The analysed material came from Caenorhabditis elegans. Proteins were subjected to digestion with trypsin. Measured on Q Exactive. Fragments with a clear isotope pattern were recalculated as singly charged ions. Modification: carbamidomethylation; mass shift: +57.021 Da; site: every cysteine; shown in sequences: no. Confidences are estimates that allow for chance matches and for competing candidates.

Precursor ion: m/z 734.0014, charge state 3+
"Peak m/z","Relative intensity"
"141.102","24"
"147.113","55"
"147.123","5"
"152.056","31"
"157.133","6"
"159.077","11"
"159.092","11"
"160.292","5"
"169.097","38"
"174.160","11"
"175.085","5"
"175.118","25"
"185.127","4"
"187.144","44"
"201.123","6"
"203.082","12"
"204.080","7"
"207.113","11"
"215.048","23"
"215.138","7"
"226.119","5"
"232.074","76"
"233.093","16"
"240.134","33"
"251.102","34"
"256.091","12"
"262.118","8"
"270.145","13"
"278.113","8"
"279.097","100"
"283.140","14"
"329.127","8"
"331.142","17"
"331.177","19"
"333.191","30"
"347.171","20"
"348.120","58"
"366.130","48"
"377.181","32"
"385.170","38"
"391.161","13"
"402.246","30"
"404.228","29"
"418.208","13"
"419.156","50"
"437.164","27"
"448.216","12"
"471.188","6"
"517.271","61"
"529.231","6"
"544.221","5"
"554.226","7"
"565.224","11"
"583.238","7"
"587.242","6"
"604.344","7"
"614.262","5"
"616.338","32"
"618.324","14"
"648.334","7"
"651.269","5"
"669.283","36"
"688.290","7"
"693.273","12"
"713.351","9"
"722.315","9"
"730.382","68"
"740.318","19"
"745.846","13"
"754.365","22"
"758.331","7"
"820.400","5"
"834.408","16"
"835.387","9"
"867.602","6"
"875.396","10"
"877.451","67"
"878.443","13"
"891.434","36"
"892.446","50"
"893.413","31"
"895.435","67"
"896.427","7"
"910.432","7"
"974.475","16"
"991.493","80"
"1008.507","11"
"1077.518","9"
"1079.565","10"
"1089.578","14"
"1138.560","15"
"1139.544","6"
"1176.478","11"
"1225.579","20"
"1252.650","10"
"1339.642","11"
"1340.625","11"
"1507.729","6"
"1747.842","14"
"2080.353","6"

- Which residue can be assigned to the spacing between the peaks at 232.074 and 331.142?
  The spacing of 99.068 matches valine (V), whose residue mass is 99.068.

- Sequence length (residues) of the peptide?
  It contains 19 residues.

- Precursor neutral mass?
  2198.982 Da = 3 × (m/z − 1.00728).

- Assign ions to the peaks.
  175.118 is y1; 204.080 is a2; 232.074 is b2; 283.140 is internal-PAN; 329.127 is internal-CPA; 331.142 is b3; 402.246 is y3; 517.271 is y4; 616.338 is y5; 693.273 is b6; 713.351 is y6-NH3; 730.382 is y6; 745.846 is y13-NH3++; 754.365 is y13++; 877.451 is y7; 974.475 is y8-NH3; 991.493 is y8; 1138.560 is y9; 1339.642 is y11; 1507.729 is y13

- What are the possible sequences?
  ACVTTCPANSFNFNVDNIR
Estimated confidence: firm

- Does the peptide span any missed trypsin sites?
  Count: 0.